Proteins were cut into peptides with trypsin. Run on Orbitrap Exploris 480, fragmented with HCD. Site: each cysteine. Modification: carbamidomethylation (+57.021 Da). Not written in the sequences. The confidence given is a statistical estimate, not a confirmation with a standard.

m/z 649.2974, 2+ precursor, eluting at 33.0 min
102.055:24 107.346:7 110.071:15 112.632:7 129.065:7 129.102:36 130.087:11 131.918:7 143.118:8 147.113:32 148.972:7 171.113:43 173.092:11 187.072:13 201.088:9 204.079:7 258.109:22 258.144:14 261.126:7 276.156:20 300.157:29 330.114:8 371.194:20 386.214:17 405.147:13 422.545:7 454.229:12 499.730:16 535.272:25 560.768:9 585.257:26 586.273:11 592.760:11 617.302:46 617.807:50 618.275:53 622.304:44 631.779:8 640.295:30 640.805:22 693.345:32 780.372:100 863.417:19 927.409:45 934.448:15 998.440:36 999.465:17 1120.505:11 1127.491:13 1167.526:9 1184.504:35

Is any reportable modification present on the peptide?
Yes, the peptide bears oxidation on M5.

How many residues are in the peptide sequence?
The peptide has 13 residues.

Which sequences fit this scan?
{"IGEAM[Oxidation]SASSTAEK": "99%"}

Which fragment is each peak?
102.055: immonium E; 129.102: y(1)-H2O; 130.087: y(1)-NH3; 143.118: a(2); 147.113: y(1); 171.113: b(2); 173.092: internal-TA; 187.072: internal-GE; 201.088: internal-EA; 258.109: internal-GEA; 258.144: y(2)-H2O; 276.156: y(2); 300.157: b(3); 371.194: b(4); 405.147: internal-GEAM[Oxidation]; 454.229: b(5)-CH4SO; 499.730: y(10)++; 535.272: y(5); 592.760: y(12)++; 617.302: p-CH4SO++; 617.807: p-CH4SO++ isotope; 622.304: y(6); 640.295: p-H2O++; 693.345: y(7); 780.372: y(8); 863.417: y(9)-CH4SO; 927.409: y(9); 934.448: y(10)-CH4SO; 998.440: y(10); 1127.491: y(11); 1184.504: y(12)

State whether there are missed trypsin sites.
No missed sites.

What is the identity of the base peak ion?
m/z 780.372 represents y(8), namely the last 8 residues (SASSTAEK), charge 1+.

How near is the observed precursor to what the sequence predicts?
Theoretical m/z = 649.3006, thus error = -5.0 ppm.

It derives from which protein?
Sigma-54-dependent Fis family transcriptional regulator (DWX27_10735, A0A3E4KPB8, Bacteroides intestinalis), residues 113 to 125.